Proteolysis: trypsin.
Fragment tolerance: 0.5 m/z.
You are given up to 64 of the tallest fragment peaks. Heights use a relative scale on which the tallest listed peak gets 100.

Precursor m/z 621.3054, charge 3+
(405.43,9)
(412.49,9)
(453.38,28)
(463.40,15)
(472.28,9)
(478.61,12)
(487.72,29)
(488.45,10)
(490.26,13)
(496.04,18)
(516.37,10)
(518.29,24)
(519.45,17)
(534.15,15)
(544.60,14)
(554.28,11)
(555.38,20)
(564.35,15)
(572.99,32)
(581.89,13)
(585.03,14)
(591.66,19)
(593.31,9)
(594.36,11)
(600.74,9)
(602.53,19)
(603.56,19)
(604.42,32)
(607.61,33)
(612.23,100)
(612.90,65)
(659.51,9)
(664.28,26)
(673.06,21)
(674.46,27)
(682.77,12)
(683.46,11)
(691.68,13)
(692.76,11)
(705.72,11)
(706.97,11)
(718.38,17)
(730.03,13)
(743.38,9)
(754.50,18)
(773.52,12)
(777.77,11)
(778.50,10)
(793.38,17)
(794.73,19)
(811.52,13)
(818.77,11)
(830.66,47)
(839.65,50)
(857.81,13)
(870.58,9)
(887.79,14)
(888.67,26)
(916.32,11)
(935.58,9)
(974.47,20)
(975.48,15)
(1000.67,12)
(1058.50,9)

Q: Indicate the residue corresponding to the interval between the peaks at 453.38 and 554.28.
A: A difference of 100.90 is observed; it matches threonine (T), residue mass 101.05.

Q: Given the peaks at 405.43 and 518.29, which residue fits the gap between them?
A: The residue matching the gap of 112.86 is leucine or isoleucine (L/I), residue mass 113.08.

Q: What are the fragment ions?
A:
839.65: y15++
830.66: y6 or y15-H2O++
607.61: y11-H2O++
572.99: y10++
453.38: y3
888.67: b9
518.29: b5
673.06: y12++
974.47: y8
718.38: b7
975.48: y8 isotope
544.60: y9++
683.46: y5
554.28: y4
705.72: b14++
405.43: b4

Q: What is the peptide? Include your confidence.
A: ALGYILSGISGM[Oxidation]ETYDR
Probability correct: 0.99
Other candidates: none in contention

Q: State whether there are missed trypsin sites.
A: No, none.

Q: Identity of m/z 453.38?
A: At m/z 453.38: y3, corresponding to the last 3 residues (YDR), charge 1+.

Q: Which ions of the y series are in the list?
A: y3, y4, y5, y8, y9, y10, y12 and y15.

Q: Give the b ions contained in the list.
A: b4, b5, b7, b9 and b14.